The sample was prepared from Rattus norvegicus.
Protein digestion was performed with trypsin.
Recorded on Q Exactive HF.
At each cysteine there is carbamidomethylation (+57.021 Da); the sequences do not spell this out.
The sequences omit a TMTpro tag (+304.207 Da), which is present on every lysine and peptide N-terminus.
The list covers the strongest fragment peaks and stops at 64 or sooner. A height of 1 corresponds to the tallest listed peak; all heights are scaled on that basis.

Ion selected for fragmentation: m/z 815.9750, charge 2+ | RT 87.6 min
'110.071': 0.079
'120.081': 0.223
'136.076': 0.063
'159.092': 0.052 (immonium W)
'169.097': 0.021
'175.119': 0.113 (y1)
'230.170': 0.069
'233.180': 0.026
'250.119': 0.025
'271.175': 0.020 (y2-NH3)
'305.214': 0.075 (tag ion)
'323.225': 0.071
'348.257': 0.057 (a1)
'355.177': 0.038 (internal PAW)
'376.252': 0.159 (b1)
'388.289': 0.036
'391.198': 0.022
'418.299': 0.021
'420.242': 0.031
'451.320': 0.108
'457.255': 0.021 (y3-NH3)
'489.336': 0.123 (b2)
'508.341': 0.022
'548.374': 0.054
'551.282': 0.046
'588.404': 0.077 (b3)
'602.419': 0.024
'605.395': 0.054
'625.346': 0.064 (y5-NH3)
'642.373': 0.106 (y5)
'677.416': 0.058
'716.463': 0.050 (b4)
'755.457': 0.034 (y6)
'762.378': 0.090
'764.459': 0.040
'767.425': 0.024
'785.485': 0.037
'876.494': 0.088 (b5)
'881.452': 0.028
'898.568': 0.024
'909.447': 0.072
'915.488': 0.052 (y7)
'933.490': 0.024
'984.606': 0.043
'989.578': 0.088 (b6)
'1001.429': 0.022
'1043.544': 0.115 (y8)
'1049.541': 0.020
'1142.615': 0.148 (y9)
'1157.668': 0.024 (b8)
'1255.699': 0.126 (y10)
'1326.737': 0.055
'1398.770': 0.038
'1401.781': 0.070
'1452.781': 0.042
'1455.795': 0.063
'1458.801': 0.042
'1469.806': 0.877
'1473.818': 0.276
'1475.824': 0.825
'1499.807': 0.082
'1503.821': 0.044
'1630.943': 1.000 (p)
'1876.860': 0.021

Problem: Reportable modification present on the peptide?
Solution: No modifications to list.

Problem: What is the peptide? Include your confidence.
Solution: AIVQCIPAWLR (very strong, 99%)

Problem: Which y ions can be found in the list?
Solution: y1, y5, y6, y7, y8, y9 and y10.

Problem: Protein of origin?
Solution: Solute carrier family 53 member 1 (Xpr1, A0A8I6GL93), residues 449 to 459.

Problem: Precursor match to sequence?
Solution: theoretical_mz=815.9748; error=+0.3 ppm.